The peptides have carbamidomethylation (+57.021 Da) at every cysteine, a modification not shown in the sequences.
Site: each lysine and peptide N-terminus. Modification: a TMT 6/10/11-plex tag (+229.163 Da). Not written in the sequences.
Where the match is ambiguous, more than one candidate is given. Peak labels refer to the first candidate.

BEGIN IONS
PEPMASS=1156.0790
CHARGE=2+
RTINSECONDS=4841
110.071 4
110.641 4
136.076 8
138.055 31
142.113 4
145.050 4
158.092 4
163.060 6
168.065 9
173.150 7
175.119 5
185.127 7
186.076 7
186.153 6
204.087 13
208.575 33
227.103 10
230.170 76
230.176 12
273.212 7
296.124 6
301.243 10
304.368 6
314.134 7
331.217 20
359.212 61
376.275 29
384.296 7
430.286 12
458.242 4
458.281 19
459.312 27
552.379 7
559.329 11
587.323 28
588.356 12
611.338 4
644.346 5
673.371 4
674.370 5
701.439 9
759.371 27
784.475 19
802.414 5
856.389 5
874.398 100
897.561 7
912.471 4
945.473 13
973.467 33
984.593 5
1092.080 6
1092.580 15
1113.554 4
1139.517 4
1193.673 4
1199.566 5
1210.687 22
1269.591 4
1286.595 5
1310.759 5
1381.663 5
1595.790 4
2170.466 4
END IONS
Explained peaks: 376.275 y1, 912.471 y5, 359.212 b1, 458.281 b2, 587.323 b3, 644.346 b4, 759.371 b5, 874.398 b6, 973.467 b7, 1199.566 b9, 1286.595 b10, 459.312 y2-CH4SO, 588.356 y3-CH4SO, 701.439 y4-CH4SO, 856.389 b6-H2O, 1381.663 b11-H2O, 1595.790 b13-CH4SO, 331.217 a1, 430.286 a2, 559.329 a3, 945.473 a7, 227.103 PE internal, 296.124 PES-H2O internal, 314.134 PES internal, 230.170 cleaved tag
Rank 1: EVEGDDVPESIM[+15.9949]LEM[+15.9949]K
How sure: almost certain, 99%
Intensity explained: 63%
Bonds covered: 11 of 15
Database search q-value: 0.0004
From protein: Heterogeneous nuclear ribonucleoprotein U-like protein 2 (HNRNPUL2, Q1KMD3)
Protein positions: 578-593
Observed mass: 2310.143 Da

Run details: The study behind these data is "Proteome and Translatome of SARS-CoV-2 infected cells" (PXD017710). Biological source: Homo sapiens. Sample details: run type: fraction series; material: cells; fraction: 2. Proteins were digested with trypsin. Setup: Q Exactive HF, HCD.